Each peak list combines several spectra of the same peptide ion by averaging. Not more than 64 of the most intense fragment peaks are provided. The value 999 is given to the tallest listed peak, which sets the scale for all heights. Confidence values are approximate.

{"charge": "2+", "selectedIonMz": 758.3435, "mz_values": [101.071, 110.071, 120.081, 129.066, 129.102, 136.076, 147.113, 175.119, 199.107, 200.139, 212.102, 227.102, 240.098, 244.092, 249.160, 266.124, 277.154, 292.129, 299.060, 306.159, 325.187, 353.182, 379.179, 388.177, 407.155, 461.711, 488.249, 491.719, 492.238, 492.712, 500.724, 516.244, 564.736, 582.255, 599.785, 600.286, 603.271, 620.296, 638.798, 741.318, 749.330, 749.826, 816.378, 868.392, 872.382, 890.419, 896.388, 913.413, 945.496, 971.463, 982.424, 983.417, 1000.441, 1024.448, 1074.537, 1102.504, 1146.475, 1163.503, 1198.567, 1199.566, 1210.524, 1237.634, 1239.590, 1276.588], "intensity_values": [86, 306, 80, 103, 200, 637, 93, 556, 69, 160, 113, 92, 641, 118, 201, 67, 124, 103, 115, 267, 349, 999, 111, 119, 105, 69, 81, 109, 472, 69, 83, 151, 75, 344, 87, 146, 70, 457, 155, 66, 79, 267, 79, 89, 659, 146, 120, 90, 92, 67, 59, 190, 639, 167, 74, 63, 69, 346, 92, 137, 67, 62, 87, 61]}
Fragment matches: 175.119 [y1], 306.159 [y2], 492.238 [y3], 620.296 [y4], 379.179 [y5 2+], 872.382 [y6], 1000.441 [y7], 500.724 [y7 2+], 1163.503 [y8], 582.255 [y8 2+], 1276.588 [y9], 638.798 [y9 2+], 240.098 [b2], 353.182 [b3], 516.244 [b4], 896.388 [b7], 1024.448 [b8], 1210.524 [b9], 603.271 [y4-NH3], 982.424 [y7-H2O], 983.417 [y7-NH3], 491.719 [y7-H2O 2+], 1146.475 [y8-NH3], 741.318 [b6-H2O], 212.102 [a2], 325.187 [a3], 488.249 [a4], 868.392 [a7], 749.330 [p-H2O 2+], 749.826 [p-NH3 2+], 244.092 [int QD], 249.160 [int LY-CO], 266.124 [int HQ], 277.154 [int LY], 292.129 [int YQ], 407.155 [int YQD], 101.071 [immonium Q], 110.071 [immonium H], 136.076 [immonium Y]
Interpretation: Q[Gln->pyro-Glu]QLYQDHQWMR - very strong, 99%
PTMs: cyclisation to pyroglutamate on Q1 | Chemical formula: C67H94N20O19S | Monoisotopic mass: 1514.6725 Da | Cleavages seen: 9 of 10 | From protein: Respiratory nitrate reductase 1 alpha chain (narG, P09152) | Residues: 1043-1053

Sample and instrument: Biological source: Escherichia coli. These are HCD spectra.